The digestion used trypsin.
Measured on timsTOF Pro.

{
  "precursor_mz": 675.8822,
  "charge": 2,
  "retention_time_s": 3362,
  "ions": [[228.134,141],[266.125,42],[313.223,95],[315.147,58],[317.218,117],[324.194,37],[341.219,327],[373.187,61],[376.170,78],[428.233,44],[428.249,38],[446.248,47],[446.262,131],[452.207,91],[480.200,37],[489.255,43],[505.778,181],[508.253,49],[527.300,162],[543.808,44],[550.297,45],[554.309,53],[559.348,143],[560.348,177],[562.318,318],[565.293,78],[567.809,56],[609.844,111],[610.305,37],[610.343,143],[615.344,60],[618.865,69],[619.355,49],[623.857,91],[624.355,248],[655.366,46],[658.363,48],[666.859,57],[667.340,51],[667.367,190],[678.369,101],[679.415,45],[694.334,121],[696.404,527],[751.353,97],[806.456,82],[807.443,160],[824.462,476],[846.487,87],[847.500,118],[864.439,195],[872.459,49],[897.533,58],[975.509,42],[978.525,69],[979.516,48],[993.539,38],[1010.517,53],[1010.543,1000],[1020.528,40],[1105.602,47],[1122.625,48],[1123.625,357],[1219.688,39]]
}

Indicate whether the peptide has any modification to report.
The answer is no.

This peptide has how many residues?
Length: 11 residues.

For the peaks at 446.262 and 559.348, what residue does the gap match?
That is a gap of 113.086, so it matches leucine or isoleucine (L/I) (residue mass 113.084).

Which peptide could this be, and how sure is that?
NLIWQHLEGLK
Conf.: firm, 99%
Also possible: n/a

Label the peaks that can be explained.
228.134 [b2]; 266.125 [internal QH]; 313.223 [a3]; 315.147 [internal WQ]; 317.218 [y3]; 324.194 [b3-NH3]; 341.219 [b3]; 428.233 [internal IWQ]; 428.249 [y4-H2O]; 446.262 [y4]; 452.207 [internal WQH]; 505.778 [y8^2]; 508.253 [internal QHLE]; 527.300 [b4]; 559.348 [y5]; 562.318 [y9^2]; 565.293 [internal IWQH]; 609.844 [y10-H2O^2]; 610.343 [y10-NH3^2]; 618.865 [y10^2]; 655.366 [b5]; 667.367 [precursor-NH3^2]; 696.404 [y6]; 806.456 [y7-H2O]; 807.443 [y7-NH3]; 824.462 [y7]; 1010.543 [y8]; 1105.602 [y9-H2O]; 1123.625 [y9]; 1219.688 [y10-NH3]

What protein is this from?
Phytanoyl-CoA dioxygenase (EDS130_LOCUS30621, A0A814PJZ7, Adineta ricciae), residues 67 to 77 (not unique: other genes encoding it, 7).